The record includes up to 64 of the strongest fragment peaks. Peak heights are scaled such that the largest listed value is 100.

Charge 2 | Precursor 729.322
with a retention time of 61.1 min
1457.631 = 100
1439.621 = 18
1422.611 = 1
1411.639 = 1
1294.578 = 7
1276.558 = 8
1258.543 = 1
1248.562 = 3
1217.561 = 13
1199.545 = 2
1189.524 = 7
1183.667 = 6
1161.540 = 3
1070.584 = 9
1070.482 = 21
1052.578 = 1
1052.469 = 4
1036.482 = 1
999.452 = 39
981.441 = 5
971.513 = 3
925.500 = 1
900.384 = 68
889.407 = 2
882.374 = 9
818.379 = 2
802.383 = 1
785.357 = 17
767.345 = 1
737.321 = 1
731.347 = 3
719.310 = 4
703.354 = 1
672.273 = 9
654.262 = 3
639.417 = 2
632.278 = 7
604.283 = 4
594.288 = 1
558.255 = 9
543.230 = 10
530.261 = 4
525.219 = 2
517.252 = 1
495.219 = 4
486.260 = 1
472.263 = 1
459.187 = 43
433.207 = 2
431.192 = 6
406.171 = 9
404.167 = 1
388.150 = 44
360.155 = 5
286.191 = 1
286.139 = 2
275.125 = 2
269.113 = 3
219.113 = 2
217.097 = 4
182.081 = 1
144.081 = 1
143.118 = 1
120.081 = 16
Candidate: (-17.03)-QEFAVDLEHHSY 0.99
Formula: C66H88N16O22
Intensity explained: 84%
Cleavages seen: 10 of 11
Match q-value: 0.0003
From protein: Exosome complex component 10 (EXOSC10, Q01780)
Location: 308-319
Species: Homo sapiens
Stretches of unproven order: Q1-E2
Peak assignments: 182.081 (y1+), 269.113 (y2+), 406.171 (y3+), 543.230 (y4+), 672.273 (y5+), 785.357 (y6+), 900.384 (y7+), 999.452 (y8+), 1070.482 (y9+), 1217.561 (y10+), 388.150 (b3+), 459.187 (b4+), 558.255 (b5+), 1052.469 (b9+), 1189.524 (b10+), 1276.558 (b11+), 525.219 (y4-H2O+), 654.262 (y5-H2O+), 767.345 (y6-H2O+), 882.374 (y7-H2O+), 981.441 (y8-H2O+), 1199.545 (y10-H2O+), 1258.543 (b11-H2O+), 360.155 (a3+), 431.192 (a4+), 530.261 (a5+), 1248.562 (a11+), 1457.631 (p+), 219.113 (int(FA)), 275.125 (int(HH)), 286.139 (int(AVD)), 404.167 (int(EHH)), 433.207 (int(FAVD)), 495.219 (int(DLEH)), 517.252 (int(LEHH)), 120.081 (immonium F)

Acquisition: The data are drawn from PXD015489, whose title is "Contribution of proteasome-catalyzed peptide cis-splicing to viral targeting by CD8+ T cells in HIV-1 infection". Sample species: Homo sapiens. Conditions of this sample: strain: C8166; material: T cell line cells; treatment: uninfected; extract: HLA class I-bound peptides (W6/32 immunoprecipitation). The analysis was done without digesting the sample with a protease. Data acquired on Orbitrap Fusion Lumos.